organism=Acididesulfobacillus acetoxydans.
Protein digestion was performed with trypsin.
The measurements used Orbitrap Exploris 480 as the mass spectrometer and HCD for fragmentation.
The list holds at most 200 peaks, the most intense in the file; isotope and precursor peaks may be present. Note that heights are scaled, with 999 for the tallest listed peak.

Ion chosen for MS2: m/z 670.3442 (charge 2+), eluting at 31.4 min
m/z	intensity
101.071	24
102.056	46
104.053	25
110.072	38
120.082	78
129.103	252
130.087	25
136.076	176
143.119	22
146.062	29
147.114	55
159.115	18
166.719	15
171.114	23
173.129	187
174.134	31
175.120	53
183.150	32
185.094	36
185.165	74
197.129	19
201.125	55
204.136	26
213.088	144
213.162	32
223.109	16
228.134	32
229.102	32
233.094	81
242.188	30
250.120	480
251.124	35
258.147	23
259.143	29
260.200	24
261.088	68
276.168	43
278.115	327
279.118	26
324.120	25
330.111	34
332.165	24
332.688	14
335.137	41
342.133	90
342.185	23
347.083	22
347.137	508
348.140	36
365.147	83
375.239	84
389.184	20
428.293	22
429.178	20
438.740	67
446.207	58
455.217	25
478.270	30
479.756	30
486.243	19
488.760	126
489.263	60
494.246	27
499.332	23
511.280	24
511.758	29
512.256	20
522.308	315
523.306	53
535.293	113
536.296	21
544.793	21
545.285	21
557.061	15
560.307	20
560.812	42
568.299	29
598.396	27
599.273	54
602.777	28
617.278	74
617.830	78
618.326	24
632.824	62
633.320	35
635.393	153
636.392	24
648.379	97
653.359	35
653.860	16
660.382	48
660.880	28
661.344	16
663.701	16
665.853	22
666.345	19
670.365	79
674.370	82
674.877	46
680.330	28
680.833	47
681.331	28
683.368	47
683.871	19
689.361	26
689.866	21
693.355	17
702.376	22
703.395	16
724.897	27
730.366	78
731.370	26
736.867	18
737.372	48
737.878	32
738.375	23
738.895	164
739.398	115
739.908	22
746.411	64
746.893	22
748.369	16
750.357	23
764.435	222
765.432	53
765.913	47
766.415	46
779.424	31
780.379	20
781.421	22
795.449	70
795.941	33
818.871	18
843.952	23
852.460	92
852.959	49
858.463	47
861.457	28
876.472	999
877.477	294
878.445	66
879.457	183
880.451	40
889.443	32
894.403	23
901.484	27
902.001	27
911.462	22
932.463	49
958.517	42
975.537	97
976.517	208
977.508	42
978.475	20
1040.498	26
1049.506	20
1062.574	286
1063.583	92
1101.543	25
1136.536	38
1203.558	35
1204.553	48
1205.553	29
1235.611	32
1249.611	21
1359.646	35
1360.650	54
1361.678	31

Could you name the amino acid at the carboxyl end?
Lysine (K)

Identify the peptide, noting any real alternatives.
* NYSVPMIGSMIK, probability 0.99

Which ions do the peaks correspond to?
| m/z | ion |
|---|---|
| 104.053 | imm M |
| 129.103 | y1-H2O |
| 130.087 | y1-NH3 |
| 136.076 | imm Y |
| 143.119 | internal-IG-CO |
| 147.114 | y1 |
| 171.114 | internal-IG |
| 197.129 | internal-VP |
| 229.102 | internal-PM |
| 242.188 | y2-H2O |
| 250.120 | a2 |
| 251.124 | a2 M+1 |
| 258.147 | internal-IGS |
| 260.200 | y2 |
| 261.088 | b2-NH3 |
| 278.115 | b2 |
| 279.118 | b2 M+1 |
| 332.165 | internal-SMI |
| 342.185 | internal-PMI |
| 347.137 | b3-H2O |
| 348.140 | b3-H2O M+1 |
| 365.147 | b3 |
| 389.184 | internal-MIGS |
| 438.740 | y8++ |
| 446.207 | b4-H2O |
| 478.270 | y4 |
| 479.756 | y9-NH3++ |
| 486.243 | internal-PMIGS |
| 535.293 | y5 |
| 536.296 | y5 M+1 |
| 617.278 | internal-PMIGSM |
| 648.379 | y6 |
| 661.344 | prec-H2O++ |
| 779.424 | y7 |
| 858.463 | y8-H2O |
| 876.472 | y8 |
| 877.477 | y8 M+1 |
| 958.517 | y9-NH3 |
| 975.537 | y9 |
| 1062.574 | y10 |
| 1063.583 | y10 M+1 |
Likely interfering peptide: VLKSAVANAEHNLELNPDELFVTR/4 at m/z 670.61, with y1 175.120, b2 213.162, y2 276.168, y3 375.239, y4 522.308, b6 598.396, y5 635.393, y6 764.435, y7 879.457, y8 976.517